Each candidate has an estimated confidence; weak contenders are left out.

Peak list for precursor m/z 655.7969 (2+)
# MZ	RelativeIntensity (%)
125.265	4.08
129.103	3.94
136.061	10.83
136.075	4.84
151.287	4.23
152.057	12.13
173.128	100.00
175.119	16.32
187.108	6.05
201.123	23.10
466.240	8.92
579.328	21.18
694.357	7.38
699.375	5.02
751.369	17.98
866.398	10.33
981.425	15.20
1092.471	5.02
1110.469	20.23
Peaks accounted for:
y1: 175.119
y3: 466.240
y4: 579.328
y5: 694.357
y6: 751.369
y7: 866.398
y8: 981.425
y9: 1110.469
b2: 201.123
a2: 173.128
imm(Y): 136.075
Best hit: SIEDDGDLYQR
Estimated confidence: very high
Molecular formula: C54H83N15O23 | Monoisotopic mass: 1309.5786 Da | Cleavages seen: 8 of 10 | From protein: ribonuclease T1 (AFUB_079800, B0Y965) | Residues the ladder does not order: S1-I2, Y9-Q10

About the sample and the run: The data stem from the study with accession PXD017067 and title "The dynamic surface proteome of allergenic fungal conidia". Conditions of this sample: strain: CEA10; material: resting conidia. Digestion of the proteins employed trypsin. These spectra were measured on Q Exactive.